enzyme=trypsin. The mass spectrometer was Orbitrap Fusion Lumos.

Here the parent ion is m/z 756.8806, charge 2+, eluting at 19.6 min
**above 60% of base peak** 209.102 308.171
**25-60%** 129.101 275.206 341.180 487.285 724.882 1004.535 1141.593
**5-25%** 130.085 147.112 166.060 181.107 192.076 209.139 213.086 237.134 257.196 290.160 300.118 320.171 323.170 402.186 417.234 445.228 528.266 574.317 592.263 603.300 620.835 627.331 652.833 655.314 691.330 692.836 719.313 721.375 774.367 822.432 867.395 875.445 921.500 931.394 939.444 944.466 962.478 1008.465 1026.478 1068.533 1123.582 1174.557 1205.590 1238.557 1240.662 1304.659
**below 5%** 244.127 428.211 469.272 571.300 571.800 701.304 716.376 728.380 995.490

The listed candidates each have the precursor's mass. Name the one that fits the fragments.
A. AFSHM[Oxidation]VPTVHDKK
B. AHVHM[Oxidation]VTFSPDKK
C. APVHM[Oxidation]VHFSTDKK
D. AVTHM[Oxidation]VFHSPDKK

Chosen: B (AHVHM[Oxidation]VTFSPDKK). Matching the b and y ions to the spectrum gives 4 for A, 19 for B, 4 for C and 9 for D.

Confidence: 99%
Annotation:
147.112 y1
275.206 y2
487.285 y4
574.317 y5
822.432 y7
921.500 y8
1068.533 y9
1205.590 y10
603.300 y10 2+
1304.659 y11
652.833 y11 2+
209.102 b2
308.171 b3
445.228 b4
592.263 b5
691.330 b6
939.444 b8
1026.478 b9
1238.557 b11
129.101 y1-H2O
130.085 y1-NH3
257.196 y2-H2O
469.272 y4-H2O
1004.535 y9-CH4SO
1141.593 y10-CH4SO
571.300 y10-CH4SO 2+
1240.662 y11-CH4SO
620.835 y11-CH4SO 2+
290.160 b3-H2O
528.266 b5-CH4SO
627.331 b6-CH4SO
728.380 b7-CH4SO
774.367 b7-H2O
875.445 b8-CH4SO
962.478 b9-CH4SO
1008.465 b9-H2O
1174.557 b11-CH4SO
181.107 a2
417.234 a4
724.882 precursor-CH4SO 2+
209.139 internal HV-CO
213.086 internal PD
237.134 internal HV
244.127 internal DK
300.118 internal SPD
341.180 internal PDK
428.211 internal SPDK
571.800 y10-CH4SO 2+ isotope